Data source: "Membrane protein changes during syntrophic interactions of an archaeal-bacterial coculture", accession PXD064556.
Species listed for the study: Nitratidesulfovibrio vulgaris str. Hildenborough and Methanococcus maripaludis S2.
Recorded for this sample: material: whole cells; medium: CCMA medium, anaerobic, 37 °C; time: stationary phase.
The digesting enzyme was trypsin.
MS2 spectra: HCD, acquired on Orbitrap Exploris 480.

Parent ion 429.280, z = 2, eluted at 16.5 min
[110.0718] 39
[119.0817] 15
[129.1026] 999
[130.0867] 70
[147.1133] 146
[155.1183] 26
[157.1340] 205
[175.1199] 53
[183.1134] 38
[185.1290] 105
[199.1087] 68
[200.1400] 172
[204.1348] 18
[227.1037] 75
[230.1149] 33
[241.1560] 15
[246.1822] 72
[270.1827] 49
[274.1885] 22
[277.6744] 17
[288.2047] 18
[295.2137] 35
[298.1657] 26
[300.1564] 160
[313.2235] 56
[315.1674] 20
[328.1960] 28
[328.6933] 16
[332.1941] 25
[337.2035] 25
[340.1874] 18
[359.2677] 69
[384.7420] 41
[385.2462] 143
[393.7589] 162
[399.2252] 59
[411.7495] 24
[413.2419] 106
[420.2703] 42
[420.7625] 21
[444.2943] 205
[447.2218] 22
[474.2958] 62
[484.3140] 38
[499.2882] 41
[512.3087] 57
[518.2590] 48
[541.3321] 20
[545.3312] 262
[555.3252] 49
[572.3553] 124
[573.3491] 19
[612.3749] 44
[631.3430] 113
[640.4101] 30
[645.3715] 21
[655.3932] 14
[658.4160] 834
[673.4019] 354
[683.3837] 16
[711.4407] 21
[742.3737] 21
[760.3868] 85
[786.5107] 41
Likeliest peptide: AKLADLVK
Estimated confidence: high
Not ruled out: none close
Monoisotopic mass: 856.5382 Da
Bonds covered: 7 of 7
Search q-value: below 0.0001
Protein: Pyruvate:ferredoxin oxidoreductase (poR, Q726T1)
Protein positions: 888-895
Species: Nitratidesulfovibrio vulgaris
Order taken from the database: none
Annotated peaks:
[110.0718] 39 [unknown]
[119.0817] 15 [unknown]
[129.1026] 999 [y1-H2O]
[130.0867] 70 [y1-NH3]
[147.1133] 146 [y1]
[155.1183] 26 [unknown]
[157.1340] 205 [LA-CO internal]
[175.1199] 53 [unknown]
[183.1134] 38 [b2-NH3]
[185.1290] 105 [LA internal]
[199.1087] 68 [unknown]
[200.1400] 172 [b2]
[204.1348] 18 [unknown]
[227.1037] 75 [unknown]
[230.1149] 33 [unknown]
[241.1560] 15 [unknown]
[246.1822] 72 [y2]
[270.1827] 49 [unknown]
[274.1885] 22 [unknown]
[277.6744] 17 [unknown]
[288.2047] 18 [unknown]
[295.2137] 35 [b3-H2O]
[298.1657] 26 [unknown]
[300.1564] 160 [LAD internal]
[313.2235] 56 [b3]
[315.1674] 20 [unknown]
[328.1960] 28 [unknown]
[328.6933] 16 [unknown]
[332.1941] 25 [unknown]
[337.2035] 25 [unknown]
[340.1874] 18 [unknown]
[359.2677] 69 [y3]
[384.7420] 41 [unknown]
[385.2462] 143 [y7-NH3++]
[393.7589] 162 [y7++]
[399.2252] 59 [ADLV internal]
[411.7495] 24 [unknown]
[413.2419] 106 [LADL internal]
[420.2703] 42 [precursor-H2O++]
[420.7625] 21 [precursor-NH3++]
[444.2943] 205 [unknown]
[447.2218] 22 [unknown]
[474.2958] 62 [y4]
[484.3140] 38 [unknown]
[499.2882] 41 [b5]
[512.3087] 57 [unknown]
[518.2590] 48 [unknown]
[541.3321] 20 [unknown]
[545.3312] 262 [y5]
[555.3252] 49 [unknown]
[572.3553] 124 [unknown]
[573.3491] 19 [unknown]
[612.3749] 44 [b6]
[631.3430] 113 [unknown]
[640.4101] 30 [y6-H2O]
[645.3715] 21 [unknown]
[655.3932] 14 [unknown]
[658.4160] 834 [y6]
[673.4019] 354 [unknown]
[683.3837] 16 [unknown]
[711.4407] 21 [b7]
[742.3737] 21 [unknown]
[760.3868] 85 [unknown]
[786.5107] 41 [y7]